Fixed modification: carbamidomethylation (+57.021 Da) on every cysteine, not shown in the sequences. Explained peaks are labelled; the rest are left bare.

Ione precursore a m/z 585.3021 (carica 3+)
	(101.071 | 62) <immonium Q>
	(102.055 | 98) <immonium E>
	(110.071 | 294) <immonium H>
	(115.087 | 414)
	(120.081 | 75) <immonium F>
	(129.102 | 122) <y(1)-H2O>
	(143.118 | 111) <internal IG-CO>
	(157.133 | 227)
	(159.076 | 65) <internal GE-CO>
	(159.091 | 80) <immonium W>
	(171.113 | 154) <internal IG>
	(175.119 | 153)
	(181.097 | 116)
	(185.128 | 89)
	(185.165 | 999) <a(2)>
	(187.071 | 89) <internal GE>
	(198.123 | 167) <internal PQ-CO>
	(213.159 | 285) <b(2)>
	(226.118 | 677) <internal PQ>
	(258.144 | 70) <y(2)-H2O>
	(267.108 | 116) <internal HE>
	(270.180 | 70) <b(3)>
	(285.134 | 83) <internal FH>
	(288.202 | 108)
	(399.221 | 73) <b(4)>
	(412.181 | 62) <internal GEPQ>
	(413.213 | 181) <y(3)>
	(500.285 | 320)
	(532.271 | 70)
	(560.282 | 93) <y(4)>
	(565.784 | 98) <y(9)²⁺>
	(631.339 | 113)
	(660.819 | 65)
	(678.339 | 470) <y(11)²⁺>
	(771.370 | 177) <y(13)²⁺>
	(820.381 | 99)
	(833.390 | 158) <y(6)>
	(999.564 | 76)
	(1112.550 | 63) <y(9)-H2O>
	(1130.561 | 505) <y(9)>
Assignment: VIGEPQPTVSWFHEK 0.99
PTMs: none | Formula: C82H120N20O23 | Matched intensity: 75% | Neutral mass: 1752.884 Da | Residues whose order the peaks leave open: V1-I2, P5-Q6, P7-V9, S10-W11, H13-K15

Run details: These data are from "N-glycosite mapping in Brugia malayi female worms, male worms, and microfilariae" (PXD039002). In terms of species, the sample is from Brugia malayi. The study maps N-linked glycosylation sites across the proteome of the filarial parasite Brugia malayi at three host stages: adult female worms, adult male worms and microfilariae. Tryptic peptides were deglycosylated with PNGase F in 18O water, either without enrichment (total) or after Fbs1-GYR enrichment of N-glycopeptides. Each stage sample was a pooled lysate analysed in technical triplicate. Experimental condition: material: whole worms; time: adult male; treatment: PNGase F deglycosylation in 18O water; extract: total tryptic peptides (no enrichment). The proteins underwent trypsin digestion. Acquired on Q Exactive.